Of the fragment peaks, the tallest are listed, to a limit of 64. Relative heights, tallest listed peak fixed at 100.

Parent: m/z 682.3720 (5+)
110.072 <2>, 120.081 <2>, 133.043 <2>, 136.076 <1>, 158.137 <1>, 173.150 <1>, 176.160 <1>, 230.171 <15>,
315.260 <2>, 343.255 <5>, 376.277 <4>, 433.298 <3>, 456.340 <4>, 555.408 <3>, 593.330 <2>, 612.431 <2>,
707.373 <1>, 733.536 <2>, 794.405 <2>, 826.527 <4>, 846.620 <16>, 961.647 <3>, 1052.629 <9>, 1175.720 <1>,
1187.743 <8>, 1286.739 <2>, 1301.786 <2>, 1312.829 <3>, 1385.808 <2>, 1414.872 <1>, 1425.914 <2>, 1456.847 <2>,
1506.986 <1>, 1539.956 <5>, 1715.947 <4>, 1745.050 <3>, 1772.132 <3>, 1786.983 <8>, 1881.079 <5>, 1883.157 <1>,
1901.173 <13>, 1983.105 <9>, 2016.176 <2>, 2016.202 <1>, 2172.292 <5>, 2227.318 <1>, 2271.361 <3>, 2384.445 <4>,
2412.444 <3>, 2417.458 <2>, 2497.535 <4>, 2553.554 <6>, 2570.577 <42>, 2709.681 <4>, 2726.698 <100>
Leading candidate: (tmt)-VNHK(tmt)DPHVAMQALTLLGAC(cam)VSNC(cam)GK(tmt)
Certainty: 99%
Monoisotopic mass: 3406.8244 Da | Share of listed intensity explained: 20% | Cleavages seen: 11 of 24 | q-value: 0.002 | Source protein: Signal transducing adapter molecule 1 (STAM, Q92783) | Protein's organism: Homo sapiens | Observed mass: 3406.824 Da
Annotated peaks: 230.171 is cleaved tag, 1052.629 is b5, 1983.105 is b14-H2O, 1786.983 is b12, 376.277 is y1, 1715.947 is b11, 433.298 is y2, 1456.847 is b9, 1286.739 is b7, 794.405 is y5, 593.330 is y3, 133.043 is imm C(cam), 1385.808 is b8, 110.072 is imm H, 707.373 is y4

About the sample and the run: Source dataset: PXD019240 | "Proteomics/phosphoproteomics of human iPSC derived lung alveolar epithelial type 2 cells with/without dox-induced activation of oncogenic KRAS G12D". Species of origin: Homo sapiens. Experimental condition: strain: iPSC line with NKX2-1 GFP and SFTPC tdTomato reporters; material: iPSC-derived alveolar epithelial type 2 cells; genotype: doxycycline-inducible KRAS G12D in AAVS1; extract: whole proteome; tmt mix: doxycycline vs vehicle. Digested with trypsin. Acquired on Q Exactive HF-X. Fragment m/z values are singly charged equivalents where a charge could be assigned, and as recorded otherwise.